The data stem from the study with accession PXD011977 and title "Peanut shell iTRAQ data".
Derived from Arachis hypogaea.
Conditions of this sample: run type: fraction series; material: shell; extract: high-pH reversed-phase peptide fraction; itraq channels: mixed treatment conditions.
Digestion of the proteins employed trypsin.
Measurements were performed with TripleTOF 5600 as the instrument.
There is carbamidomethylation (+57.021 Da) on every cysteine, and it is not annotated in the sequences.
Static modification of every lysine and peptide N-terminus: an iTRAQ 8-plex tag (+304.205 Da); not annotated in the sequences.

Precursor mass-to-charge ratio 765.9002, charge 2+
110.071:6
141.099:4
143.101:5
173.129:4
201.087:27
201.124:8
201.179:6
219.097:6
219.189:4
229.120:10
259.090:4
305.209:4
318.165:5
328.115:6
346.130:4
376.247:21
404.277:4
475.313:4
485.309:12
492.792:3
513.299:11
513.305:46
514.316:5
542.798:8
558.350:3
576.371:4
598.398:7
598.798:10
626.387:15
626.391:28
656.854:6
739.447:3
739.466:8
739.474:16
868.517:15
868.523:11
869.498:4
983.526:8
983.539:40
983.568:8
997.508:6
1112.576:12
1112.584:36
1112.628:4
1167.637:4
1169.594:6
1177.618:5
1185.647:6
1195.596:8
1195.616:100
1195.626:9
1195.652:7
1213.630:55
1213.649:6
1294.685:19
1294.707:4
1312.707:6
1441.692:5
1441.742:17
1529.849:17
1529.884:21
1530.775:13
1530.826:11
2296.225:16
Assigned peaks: {"b(8)": 1213.630, "b(2)": 513.305, "b(6)": 983.539, "b(7)": 1112.584, "b(3)": 626.391, "y(2)-H2O": 201.087, "b(1)": 376.247, "b(9)-H2O": 1294.685, "b(10)": 1441.742, "b(4)": 739.474, "b(5)": 868.517, "a(2)": 485.309, "int. VE": 229.120, "b(8)-H2O": 1195.626, "int. TV": 201.124, "a(3)": 598.398, "y(2)": 219.097, "immonium H": 110.071, "b(9)(2+)": 656.854, "b(9)": 1312.707, "y(3)": 318.165, "tag ion": 305.209, "int. TV-CO": 173.129}
Candidates, best first:
#1 AHILEDETVEA - 99%
Formula: C59[13C]7H107N16[15N]O24 | Theoretical neutral mass: 1529.7880 Da | Mass error: -1.4 ppm | Intensity explained: 50% | Species: Arachis hypogaea | Order not fixed by the main ion series: none